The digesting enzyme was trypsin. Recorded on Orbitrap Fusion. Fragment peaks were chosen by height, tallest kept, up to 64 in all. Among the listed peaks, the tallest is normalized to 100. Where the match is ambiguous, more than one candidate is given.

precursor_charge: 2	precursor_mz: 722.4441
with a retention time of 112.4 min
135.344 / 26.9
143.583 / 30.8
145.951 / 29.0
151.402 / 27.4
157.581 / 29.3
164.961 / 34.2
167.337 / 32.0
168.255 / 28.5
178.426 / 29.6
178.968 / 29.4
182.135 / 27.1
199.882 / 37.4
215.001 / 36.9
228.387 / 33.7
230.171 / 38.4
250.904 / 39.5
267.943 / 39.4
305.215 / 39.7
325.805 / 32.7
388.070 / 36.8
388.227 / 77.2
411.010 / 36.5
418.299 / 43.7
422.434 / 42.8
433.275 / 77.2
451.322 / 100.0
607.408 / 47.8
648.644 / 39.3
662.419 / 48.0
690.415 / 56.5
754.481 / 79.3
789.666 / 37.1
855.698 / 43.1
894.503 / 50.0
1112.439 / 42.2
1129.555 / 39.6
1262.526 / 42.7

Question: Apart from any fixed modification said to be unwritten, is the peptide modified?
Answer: Yes, it is modified: a TMTpro tag on the N-terminus and a TMTpro tag on K8.

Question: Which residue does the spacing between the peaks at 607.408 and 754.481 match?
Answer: The spacing of 147.073 matches phenylalanine (F), whose residue mass is 147.068.

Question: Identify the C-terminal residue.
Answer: Lysine (K)

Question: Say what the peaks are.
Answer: y1 = 451.322, y3 = 607.408, y4 = 754.481, b1 = 433.275, b4 = 690.415, b6 = 894.503, a4 = 662.419, whole tag = 305.215

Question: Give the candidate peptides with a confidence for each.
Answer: (tmtpro)-QTGVFGVK(tmtpro)
ID confidence: 0.99

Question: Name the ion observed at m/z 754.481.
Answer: The peak at m/z 754.481 is y4: the last 4 residues (FGVK), charge 1+.

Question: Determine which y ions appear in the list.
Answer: y1, y3 and y4.

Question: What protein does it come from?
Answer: Active breakpoint cluster region-related protein (Abr, Q5SSL4), residues 641 to 648 (shared; other genes: 1).